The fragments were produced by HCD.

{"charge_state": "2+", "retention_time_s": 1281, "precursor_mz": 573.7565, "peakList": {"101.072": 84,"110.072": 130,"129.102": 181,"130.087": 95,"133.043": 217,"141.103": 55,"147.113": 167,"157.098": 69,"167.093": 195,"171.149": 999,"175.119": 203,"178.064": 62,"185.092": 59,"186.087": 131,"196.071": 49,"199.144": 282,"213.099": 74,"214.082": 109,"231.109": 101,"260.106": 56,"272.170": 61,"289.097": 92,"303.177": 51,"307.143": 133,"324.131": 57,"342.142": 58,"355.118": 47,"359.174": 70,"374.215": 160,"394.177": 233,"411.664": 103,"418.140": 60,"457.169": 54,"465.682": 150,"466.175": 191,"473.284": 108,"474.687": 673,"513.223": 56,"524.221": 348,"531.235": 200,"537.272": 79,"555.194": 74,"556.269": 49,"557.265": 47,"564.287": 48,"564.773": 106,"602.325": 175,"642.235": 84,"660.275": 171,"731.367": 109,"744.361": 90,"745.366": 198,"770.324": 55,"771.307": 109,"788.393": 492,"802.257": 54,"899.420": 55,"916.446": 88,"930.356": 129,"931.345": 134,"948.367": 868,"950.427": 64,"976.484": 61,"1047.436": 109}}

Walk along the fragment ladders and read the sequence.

Given a precursor m/z of 573.7565 and a charge of 2+, the neutral mass equals 1145.498 Da.

With water plus a proton (19.018) as the starting point, the y ladder from the C-terminus reads:
y1 147.113: +128.095 = K
y2 307.143: +160.030 = C(+57.02)
y3 394.177: +87.034 = S
y4 531.235: +137.058 = H
y5 660.275: +129.040 = E
y7 948.367: +288.092 = possibly C(+57.02) + Q
y8 1047.436: +99.069 = V
From the end of the y ladder to the whole peptide (MH+): 99.07 = V

From the N-terminus, the b series, with one proton (1.007) as its origin:
b2 199.144: +198.137 = a mass that would fit V + V
b3 359.174: +160.030 = C(+57.02)

Between the cleavages of b 359.174 and y 660.275, by the precursor mass: 128.06 = Q

Sequence matched: VVC[+57.0215]QEHSC[+57.0215]K (theoretical mass 1145.496 Da).

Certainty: 0.99
Matched peaks: 101.072 imm Q, 110.072 imm H, 129.102 y1-H2O, 130.087 y1-NH3, 133.043 imm C(cam), 147.113 y1, 171.149 a2, 199.144 b2, 260.106 int(VC[+57.0215]), 289.097 int(C[+57.0215]Q), 307.143 y2, 359.174 b3, 394.177 y3, 418.140 int(C[+57.0215]QE), 465.682 y7-H2O++, 466.175 y7-NH3++, 474.687 y7++, 513.223 y4-H2O, 524.221 y8++, 531.235 y4, 660.275 y5, 770.324 y6-H2O, 771.307 y6-NH3, 930.356 y7-H2O, 931.345 y7-NH3, 948.367 y7, 1047.436 y8